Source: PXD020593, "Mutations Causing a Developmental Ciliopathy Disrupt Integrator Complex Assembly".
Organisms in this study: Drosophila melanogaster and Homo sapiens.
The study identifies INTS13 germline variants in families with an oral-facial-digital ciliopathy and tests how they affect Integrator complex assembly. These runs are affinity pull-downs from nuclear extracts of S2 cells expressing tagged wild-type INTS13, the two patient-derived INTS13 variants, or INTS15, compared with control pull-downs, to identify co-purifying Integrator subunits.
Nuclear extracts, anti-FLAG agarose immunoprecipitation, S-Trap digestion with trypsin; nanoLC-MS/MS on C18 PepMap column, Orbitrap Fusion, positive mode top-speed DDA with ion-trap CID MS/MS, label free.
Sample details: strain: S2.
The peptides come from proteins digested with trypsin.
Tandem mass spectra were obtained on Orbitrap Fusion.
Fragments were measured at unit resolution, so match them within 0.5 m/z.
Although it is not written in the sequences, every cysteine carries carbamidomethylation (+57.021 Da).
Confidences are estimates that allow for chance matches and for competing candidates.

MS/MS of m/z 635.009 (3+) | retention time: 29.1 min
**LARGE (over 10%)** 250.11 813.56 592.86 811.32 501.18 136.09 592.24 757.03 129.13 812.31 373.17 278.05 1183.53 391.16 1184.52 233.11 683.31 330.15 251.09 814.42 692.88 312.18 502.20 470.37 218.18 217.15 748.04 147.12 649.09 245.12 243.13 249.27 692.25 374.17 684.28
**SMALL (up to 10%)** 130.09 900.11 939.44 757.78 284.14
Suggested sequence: NYLESLPFKPNVPWAK
Certainty: 99%
Molecular formula: C92H135N21O23 | Monoisotopic mass: 1902.0040 Da | Precursor neutral mass: 1902.005 Da | Order not shown by the fragments: N1-Y2, E4-S5, P7-F8, P10-V12, P13-W14
What each peak is: 250.11: a2; 813.56: y14²⁺; 811.32: y7; 501.18: y4; 136.09: imm. Y; 592.24: y10²⁺; 757.03: y13²⁺; 129.13: y1-H2O; 812.31: y7 isotope; 373.17: b3-H2O; 278.05: b2; 1183.53: y10; 391.16: b3; 1184.52: y10 isotope; 683.31: y12-H2O²⁺; 470.37: y8²⁺; 218.18: y2; 748.04: y13-H2O²⁺; 147.12: y1; 649.09: y11²⁺; 692.25: y12²⁺ or a6; 374.17: b3-H2O isotope; 939.44: y8